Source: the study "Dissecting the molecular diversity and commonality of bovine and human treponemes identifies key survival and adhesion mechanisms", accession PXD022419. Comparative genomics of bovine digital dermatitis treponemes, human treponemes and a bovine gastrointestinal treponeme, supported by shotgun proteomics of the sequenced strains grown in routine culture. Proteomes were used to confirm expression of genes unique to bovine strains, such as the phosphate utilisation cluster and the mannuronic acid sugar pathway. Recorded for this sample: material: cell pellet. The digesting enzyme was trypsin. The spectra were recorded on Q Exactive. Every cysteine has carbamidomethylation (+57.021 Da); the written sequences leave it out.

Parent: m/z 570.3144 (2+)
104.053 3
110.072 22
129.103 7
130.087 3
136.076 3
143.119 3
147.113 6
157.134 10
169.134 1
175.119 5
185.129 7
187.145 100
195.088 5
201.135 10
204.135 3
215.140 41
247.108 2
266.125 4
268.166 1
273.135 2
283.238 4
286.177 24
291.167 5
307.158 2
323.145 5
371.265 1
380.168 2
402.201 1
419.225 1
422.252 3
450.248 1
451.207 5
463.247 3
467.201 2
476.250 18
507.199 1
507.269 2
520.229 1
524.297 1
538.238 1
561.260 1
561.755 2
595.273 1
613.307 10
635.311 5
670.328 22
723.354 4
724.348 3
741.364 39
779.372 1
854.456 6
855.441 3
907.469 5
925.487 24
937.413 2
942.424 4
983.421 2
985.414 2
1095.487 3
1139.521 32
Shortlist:
* TIAIAGHGQSGK (99%)
Modified residues: none | Chemical formula: C48H82N16O16 | Theoretical neutral mass: 1138.6095 Da | Error: +4.2 ppm | Share of listed intensity explained: 77% | Bond coverage: 10 of 11 | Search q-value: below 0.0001 | Protein match: Elongation factor G (HMPREF9195_01723, A0AA87TE98)
Ions assigned: immonium H = 110.07, y1-H2O = 129.10, y1-NH3 = 130.09, y1 = 147.11, IA-CO internal = 157.13, IA internal = 185.13, a2 = 187.15, GH internal = 195.09, y2 = 204.14, b2 = 215.14, AGH internal = 266.13, b3-H2O = 268.17, b3 = 286.18, y3 = 291.17, y6(2+) = 307.16, HGQ internal = 323.15, GHGQ internal = 380.17, y4-NH3 = 402.20, y4 = 419.23, y10(2+) = 463.25, y5 = 476.25, y6 = 613.31, y7 = 670.33, y8-H2O = 723.35, y8 = 741.36, y9 = 854.46, y10-H2O = 907.47, y10 = 925.49